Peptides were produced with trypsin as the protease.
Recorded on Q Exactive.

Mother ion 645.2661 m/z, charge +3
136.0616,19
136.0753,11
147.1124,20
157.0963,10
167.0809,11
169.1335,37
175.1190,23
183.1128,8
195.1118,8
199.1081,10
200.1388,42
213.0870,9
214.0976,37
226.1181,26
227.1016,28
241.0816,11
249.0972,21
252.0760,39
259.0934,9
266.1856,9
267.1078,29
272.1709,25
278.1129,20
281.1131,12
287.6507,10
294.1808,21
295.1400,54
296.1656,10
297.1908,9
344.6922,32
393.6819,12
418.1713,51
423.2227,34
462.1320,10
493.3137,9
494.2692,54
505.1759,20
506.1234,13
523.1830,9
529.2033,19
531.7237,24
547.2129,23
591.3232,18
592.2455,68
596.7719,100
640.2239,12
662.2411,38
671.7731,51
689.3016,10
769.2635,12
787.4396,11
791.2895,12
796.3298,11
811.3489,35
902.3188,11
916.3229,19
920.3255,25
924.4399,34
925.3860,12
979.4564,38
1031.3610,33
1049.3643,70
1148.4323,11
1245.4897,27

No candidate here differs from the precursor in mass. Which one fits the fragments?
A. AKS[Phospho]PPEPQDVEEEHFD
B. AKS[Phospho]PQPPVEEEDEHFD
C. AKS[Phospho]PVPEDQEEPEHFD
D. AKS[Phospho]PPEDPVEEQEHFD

B, i.e. AKS[Phospho]PQPPVEEEDEHFD.

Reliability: confident
Peak assignments:
mz,ion
281.11,y2
418.17,y3
547.21,y4
662.24,y5
791.29,y6
920.33,y7
1049.36,y8
1148.43,y9
1245.49,y10
671.77,y11²⁺
200.14,b2
592.25,b5
689.30,b6
393.68,b7²⁺
529.20,y4-H2O
902.32,y7-H2O
1031.36,y8-H2O
183.11,b2-NH3
494.27,b5-H3PO4
591.32,b6-H3PO4
296.17,b6-H3PO4²⁺
344.69,b7-H3PO4²⁺
787.44,b8-H3PO4
195.11,PP internal
226.12,PQ internal
241.08,EE-H2O internal
249.10,EH-H2O internal
259.09,EE internal
267.11,EH internal
294.18,PPV internal
423.22,PPVE internal